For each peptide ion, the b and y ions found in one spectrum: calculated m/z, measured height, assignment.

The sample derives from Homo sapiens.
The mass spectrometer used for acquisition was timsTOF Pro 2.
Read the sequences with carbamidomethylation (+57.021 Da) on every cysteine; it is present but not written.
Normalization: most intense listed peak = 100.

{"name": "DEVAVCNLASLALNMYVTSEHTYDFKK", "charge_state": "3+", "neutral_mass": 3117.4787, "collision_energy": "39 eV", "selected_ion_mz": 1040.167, "peak_list": {"415.1823": [52, "b_4"],"514.2507": [48, "b_5"],"537.3031": [60, "y_4"],"674.2814": [33, "b_6"],"901.4084": [38, "b_8"],"973.9695": [30, "y_16^2"],"1030.5115": [36, "y_17^2"],"1109.5460": [53, "y_19^2"],"1172.5616": [37, "b_11"],"1223.1096": [44, "y_21^2"],"1243.5988": [68, "b_12"],"1303.1249": [38, "y_22^2"],"1352.6591": [100, "y_23^2"],"1388.1776": [34, "y_24^2"]}}

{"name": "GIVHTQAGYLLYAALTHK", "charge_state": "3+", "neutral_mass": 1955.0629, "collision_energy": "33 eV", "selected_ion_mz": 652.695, "peak_list": {"284.1717": [31, "y_2"],"385.2194": [32, "y_3"],"407.2401": [36, "b_4"],"458.7662": [36, "y_8^2"],"464.2378": [46, "b_9^2"],"498.3035": [15, "y_4"],"515.3082": [17, "y_9^2"],"520.7798": [20, "b_10^2"],"569.3406": [23, "y_5"],"577.3218": [26, "b_11^2"],"596.8399": [34, "y_10^2"],"636.3464": [14, "b_6"],"640.3777": [38, "y_6"],"658.8535": [28, "b_12^2"],"694.3721": [28, "b_13^2"],"707.3835": [14, "b_7"],"724.8984": [6, "y_13^2"],"729.8906": [34, "b_14^2"],"764.4050": [81, "b_8"],"775.4223": [18, "y_14^2"],"803.4410": [100, "y_7"],"843.9517": [36, "y_15^2"],"905.4860": [12, "b_17^2"],"916.5251": [27, "y_8"],"927.4683": [46, "b_9"],"1040.5524": [13, "b_10"],"1153.6365": [20, "b_11"],"1320.7311": [14, "y_12"],"1387.7368": [3, "b_13"]}}

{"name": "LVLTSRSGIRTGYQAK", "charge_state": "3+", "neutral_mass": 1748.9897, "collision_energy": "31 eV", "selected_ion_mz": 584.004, "peak_list": {"509.2718": [20, "y_4"],"566.2933": [40, "y_5"],"667.3409": [8, "y_6"],"670.4246": [21, "b_6"],"702.9016": [37, "b_13^2"],"712.8839": [55, "y_13^2"],"766.9308": [100, "b_14^2"],"769.4259": [58, "y_14^2"],"802.4494": [44, "b_15^2"],"818.9601": [39, "y_15^2"],"927.5622": [15, "b_9"]}}

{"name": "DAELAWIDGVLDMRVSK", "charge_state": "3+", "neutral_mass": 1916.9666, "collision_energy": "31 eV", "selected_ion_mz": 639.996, "peak_list": {"316.1139": [32, "b_3"],"333.2133": [33, "y_3"],"424.7366": [53, "y_7^2"],"429.1980": [67, "b_4"],"474.2708": [12, "y_8^2"],"500.2351": [37, "b_5"],"502.7815": [28, "y_9^2"],"560.2950": [28, "y_10^2"],"616.8370": [40, "y_11^2"],"620.3549": [42, "y_5"],"686.3144": [20, "b_6"],"709.8766": [100, "y_12^2"],"735.3818": [33, "y_6"],"745.3952": [39, "y_13^2"],"799.3985": [32, "b_7"],"801.9373": [35, "y_14^2"],"848.4658": [45, "y_7"],"866.4586": [33, "y_15^2"],"886.4378": [22, "b_16^2"],"947.5342": [47, "y_8"],"971.4469": [14, "b_9"],"1004.5557": [29, "y_9"],"1119.5826": [13, "y_10"],"1232.6667": [17, "y_11"],"1418.7461": [14, "y_12"]}}

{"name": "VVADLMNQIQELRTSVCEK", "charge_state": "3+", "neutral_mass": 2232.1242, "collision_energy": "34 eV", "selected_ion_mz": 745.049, "peak_list": {"199.1441": [45, "b_2"],"270.1812": [29, "b_3"],"385.2082": [53, "b_4"],"436.1860": [30, "y_3"],"498.2922": [5, "b_5"],"561.2846": [63, "y_9^2"],"625.3139": [81, "y_10^2"],"629.3327": [58, "b_6"],"681.8560": [66, "y_11^2"],"723.3342": [41, "y_6"],"743.3756": [27, "b_7"],"745.8852": [66, "y_12^2"],"802.9067": [55, "y_13^2"],"868.4269": [65, "y_14^2"],"871.4342": [39, "b_8"],"879.4353": [17, "y_7"],"924.9689": [61, "y_15^2"],"982.4824": [34, "y_16^2"],"1018.0010": [100, "y_17^2"],"1067.5352": [37, "y_18^2"]}}